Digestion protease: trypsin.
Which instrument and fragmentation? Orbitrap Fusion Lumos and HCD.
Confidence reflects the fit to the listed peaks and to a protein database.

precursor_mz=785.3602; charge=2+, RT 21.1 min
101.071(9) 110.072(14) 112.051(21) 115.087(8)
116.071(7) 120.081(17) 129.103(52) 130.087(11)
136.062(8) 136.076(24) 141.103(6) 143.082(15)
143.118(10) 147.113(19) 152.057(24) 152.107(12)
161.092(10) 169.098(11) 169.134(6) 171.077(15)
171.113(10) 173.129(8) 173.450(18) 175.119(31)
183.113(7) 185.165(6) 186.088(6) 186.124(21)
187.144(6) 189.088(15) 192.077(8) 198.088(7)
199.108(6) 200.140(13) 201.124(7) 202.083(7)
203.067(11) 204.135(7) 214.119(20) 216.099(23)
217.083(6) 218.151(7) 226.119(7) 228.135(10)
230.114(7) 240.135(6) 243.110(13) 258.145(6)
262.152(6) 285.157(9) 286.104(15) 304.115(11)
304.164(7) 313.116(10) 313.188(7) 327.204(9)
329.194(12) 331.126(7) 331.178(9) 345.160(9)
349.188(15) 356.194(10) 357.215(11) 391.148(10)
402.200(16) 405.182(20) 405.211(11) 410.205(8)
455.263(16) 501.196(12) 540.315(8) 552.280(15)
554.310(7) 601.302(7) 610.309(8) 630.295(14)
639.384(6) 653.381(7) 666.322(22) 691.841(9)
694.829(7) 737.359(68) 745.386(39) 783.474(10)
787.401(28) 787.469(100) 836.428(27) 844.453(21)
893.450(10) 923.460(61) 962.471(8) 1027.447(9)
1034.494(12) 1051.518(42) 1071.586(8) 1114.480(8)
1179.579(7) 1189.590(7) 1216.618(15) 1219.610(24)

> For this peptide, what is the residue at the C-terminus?
Arginine, i.e. R.

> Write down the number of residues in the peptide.
Number of residues: 14.

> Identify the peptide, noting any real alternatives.
STDSQQSVANFTER
Est. probability: 99%

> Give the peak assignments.
y1 175.119; y2 304.164; y3 405.211; y4 552.280; y5 666.322; y6 737.359; y7 836.428; y8 923.460; y9 1051.518; y10 1179.579; b2 189.088; b3 304.115; b4 391.148; y7-NH3++ 410.205; y9-NH3 1034.494; b2-H2O 171.077; b3-H2O 286.104; b5-H2O 501.196; a2 161.092; int(SVA-H2O) 240.135; int(SVA) 258.145; int(VAN) 285.157; int(DSQ-H2O) 313.116; int(DSQ) 331.126; immonium Q 101.071; immonium F 120.081

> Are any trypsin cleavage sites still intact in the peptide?
Zero.

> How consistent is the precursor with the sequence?
A theoretical m/z of 785.3606 puts the error at -0.5 ppm.

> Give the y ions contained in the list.
y1, y2, y3, y4, y5, y6, y7, y8, y9 and y10.